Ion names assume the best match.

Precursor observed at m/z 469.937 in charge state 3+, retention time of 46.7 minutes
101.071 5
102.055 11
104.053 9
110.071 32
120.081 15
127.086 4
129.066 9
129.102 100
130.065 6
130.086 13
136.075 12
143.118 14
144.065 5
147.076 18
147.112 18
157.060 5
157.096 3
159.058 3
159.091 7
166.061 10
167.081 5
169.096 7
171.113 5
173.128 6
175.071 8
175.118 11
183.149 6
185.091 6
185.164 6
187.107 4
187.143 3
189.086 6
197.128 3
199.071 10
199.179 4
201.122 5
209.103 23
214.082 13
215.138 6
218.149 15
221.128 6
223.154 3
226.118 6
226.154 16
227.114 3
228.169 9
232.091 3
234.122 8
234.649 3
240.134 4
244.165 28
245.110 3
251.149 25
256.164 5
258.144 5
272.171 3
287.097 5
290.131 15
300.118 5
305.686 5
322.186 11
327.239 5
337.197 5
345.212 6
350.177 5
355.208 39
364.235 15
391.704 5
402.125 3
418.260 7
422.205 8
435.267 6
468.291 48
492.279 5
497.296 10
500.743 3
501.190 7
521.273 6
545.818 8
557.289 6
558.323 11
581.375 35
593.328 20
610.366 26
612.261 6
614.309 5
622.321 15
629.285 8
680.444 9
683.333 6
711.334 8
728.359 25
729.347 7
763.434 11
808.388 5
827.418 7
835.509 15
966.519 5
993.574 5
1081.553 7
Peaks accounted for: y1 +K at 147.11, y2 +A at 218.15, y3 +H at 355.21, y4 +I at 468.29, y4^2 at 234.65, y5 +I at 581.38, y6 +V at 680.44, y9 +N(deam)GN at 966.52, y10 +D at 1081.55, b2 +VK at 228.17, b3 +V at 327.24, b5 +DN(deam) at 557.29, b6 +G at 614.31, b7 +N at 728.36, b8 +V at 827.42, y1-H2O at 129.10, y1-NH3 at 130.09, y2-NH3 at 201.12, y3-H2O at 337.20, b7-NH3 at 711.33, int N(deam)GN at 287.10, int IHA at 322.19, int IIH at 364.24, int DN(deam)GN at 402.13, int IIHA at 435.27, Imm-H at 110.07
Top hit: VKVDN(deam)GNVIIHAK
Confidence: high, 98%
Other contenders: none found
Molecular formula: C62H106N18O19
Monoisotopic mass: 1406.7882 Da
Share of listed intensity explained: 42%
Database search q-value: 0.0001
Order not fixed by the main ion series: V1-K2

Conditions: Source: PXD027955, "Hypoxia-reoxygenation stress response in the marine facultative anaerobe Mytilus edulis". Sampled organism(s): Mytilus edulis. Sample conditions: material: digestive gland mitochondria; extract: phosphoprotein enrichment; treatment: normoxic control. Protein digestion was performed with trypsin. Spectra from Q Exactive.